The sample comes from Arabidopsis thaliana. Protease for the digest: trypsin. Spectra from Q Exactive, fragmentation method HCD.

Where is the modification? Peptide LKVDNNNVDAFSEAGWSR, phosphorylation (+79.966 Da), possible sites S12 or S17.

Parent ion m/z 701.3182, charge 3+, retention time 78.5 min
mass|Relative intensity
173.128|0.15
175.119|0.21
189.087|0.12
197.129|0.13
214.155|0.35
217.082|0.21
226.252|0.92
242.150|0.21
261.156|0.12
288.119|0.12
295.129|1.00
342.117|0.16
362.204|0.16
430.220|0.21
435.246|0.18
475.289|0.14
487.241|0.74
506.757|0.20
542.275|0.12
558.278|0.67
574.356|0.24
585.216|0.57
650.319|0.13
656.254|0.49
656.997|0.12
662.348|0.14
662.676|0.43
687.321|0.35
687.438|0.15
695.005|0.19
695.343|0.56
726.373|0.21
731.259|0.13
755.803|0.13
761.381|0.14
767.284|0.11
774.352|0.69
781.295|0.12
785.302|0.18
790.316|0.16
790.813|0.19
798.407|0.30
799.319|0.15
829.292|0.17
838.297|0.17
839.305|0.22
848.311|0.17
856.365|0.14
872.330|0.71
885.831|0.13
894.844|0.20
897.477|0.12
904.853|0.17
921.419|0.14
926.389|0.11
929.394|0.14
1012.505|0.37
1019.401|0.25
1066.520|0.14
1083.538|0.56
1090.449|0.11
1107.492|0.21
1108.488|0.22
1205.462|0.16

The modification is placed on S17, which gives LKVDNNNVDAFSEAGWS[Phospho]R. Modification at S17 explains y4 at 585.216, y5 at 656.254 and y6 at 785.302; modification at S12 does not.

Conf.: very high, 99%
Annotation:
- 175.119: y1
- 189.087: int SE-CO
- 217.082: int SE
- 288.119: int SEA
- 342.117: y2
- 430.220: y3-H3PO4
- 487.241: y4-H3PO4
- 506.757: b9^2+
- 542.275: b10^2+
- 558.278: y5-H3PO4
- 585.216: y4
- 650.319: b12-H2O^2+
- 656.254: y5
- 687.321: y6-H3PO4
- 767.284: y6-H2O
- 774.352: y7-H3PO4
- 785.302: y6
- 798.407: b7
- 872.330: y7
- 897.477: b8
- 921.419: y8-H3PO4
- 1012.505: b9
- 1019.401: y8
- 1066.520: b10-NH3
- 1083.538: b10
- 1107.492: y10-H3PO4
- 1108.488: y10-H3PO4 M+1
- 1205.462: y10